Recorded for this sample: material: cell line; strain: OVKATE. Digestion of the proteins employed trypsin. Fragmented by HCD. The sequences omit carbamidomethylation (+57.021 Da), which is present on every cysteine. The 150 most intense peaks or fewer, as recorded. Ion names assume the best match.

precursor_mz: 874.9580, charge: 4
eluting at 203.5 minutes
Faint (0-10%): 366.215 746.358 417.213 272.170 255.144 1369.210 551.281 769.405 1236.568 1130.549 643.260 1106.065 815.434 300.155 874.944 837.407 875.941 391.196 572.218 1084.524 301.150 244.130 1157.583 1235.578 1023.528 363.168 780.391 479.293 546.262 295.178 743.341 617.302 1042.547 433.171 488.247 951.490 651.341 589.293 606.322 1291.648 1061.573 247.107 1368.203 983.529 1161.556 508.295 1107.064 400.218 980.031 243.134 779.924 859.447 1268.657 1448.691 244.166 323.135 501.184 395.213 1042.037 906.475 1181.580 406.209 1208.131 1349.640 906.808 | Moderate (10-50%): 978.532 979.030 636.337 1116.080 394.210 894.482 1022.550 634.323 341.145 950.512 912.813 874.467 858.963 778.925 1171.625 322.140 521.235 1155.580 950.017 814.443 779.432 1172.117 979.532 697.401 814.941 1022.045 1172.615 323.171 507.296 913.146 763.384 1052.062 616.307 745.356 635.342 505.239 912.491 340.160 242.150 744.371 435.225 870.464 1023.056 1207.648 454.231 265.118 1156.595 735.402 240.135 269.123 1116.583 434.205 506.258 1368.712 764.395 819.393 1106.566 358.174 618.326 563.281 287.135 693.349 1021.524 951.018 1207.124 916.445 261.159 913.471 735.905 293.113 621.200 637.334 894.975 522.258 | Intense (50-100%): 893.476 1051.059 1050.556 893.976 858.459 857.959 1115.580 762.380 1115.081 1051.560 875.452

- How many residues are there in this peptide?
  Length: 35 residues.

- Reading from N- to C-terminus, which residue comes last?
  Arginine, R.

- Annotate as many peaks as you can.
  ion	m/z
int. PAA	240.135
int. LQ	242.150
int. LE	243.134
y2-NH3	255.144
b3-H2O	269.123
y2	272.170
b3	287.135
int. LEG	300.155
int. SAY	322.140
int. PGPA	323.171
b4-H2O	340.160
b4-NH3	341.145
b4	358.174
int. PGPAA	394.210
int. PGPAA iso1	395.213
int. SAYL	435.225
int. PGPAAL	507.296
int. PGPAAL iso1	508.295
b5	521.235
a6	606.322
b6-H2O	616.307
b6-NH3	617.302
b6	634.323
y11(2+)	635.342
y6	697.401
y13(2+)	735.402
y13(2+) iso1	735.905
b7-H2O	744.371
b7-NH3	745.356
b7-NH3 iso1	746.358
b7	762.380
b7 iso1	763.384
y14(2+)	778.925
y14(2+) iso1	779.432
y15(2+)	814.443
y15(2+) iso1	814.941
y16(2+)	857.959
y16(2+) iso1	858.459
y16(2+) iso2	858.963
b8	859.447
parent-H2O(4+)	870.464
y17(2+)	893.476
y17(2+) iso1	893.976
y17(2+) iso2	894.482
y28(3+)	912.491
b9	916.445
y18(2+)	950.017
y18(2+) iso1	950.512
y18(2+) iso2	951.018
y19(2+)	978.532
y19(2+) iso1	979.030
y19(2+) iso2	979.532
y19(2+) iso3	980.031
y20(2+)	1022.045
y20(2+) iso1	1022.550
y20(2+) iso2	1023.056
y21-NH3(2+)	1042.037
y21-NH3(2+) iso1	1042.547
y21(2+)	1050.556
y21(2+) iso1	1051.059
y21(2+) iso2	1051.560
y21(2+) iso3	1052.062
b11	1084.524
y22-H2O(2+)	1106.065
y22-H2O(2+) iso1	1106.566
y22-H2O(2+) iso2	1107.064
y22(2+)	1115.081
y22(2+) iso1	1115.580
y22(2+) iso2	1116.080
y22(2+) iso3	1116.583
b12	1155.580
y23(2+)	1171.625
y23(2+) iso1	1172.117
y23(2+) iso2	1172.615
y24(2+)	1207.124
b13	1268.657
y28(2+)	1368.203
y28(2+) iso1	1368.712
y28(2+) iso2	1369.210

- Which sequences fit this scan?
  {"AQSAYLQPGPAALEGSGLASASSLSSLREPSLQPR": 0.99}

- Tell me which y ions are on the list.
  y2, y6, y11, y13, y14, y15, y16, y17, y18, y19, y20, y21, y22, y23, y24 and y28.

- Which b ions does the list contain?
  b3, b4, b5, b6, b7, b8, b9, b11, b12 and b13.

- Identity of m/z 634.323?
  m/z 634.323 is b6: the first 6 residues (AQSAYL), charge 1+.

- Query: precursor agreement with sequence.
  Error in ppm: +2.0 (calculated m/z 874.9562).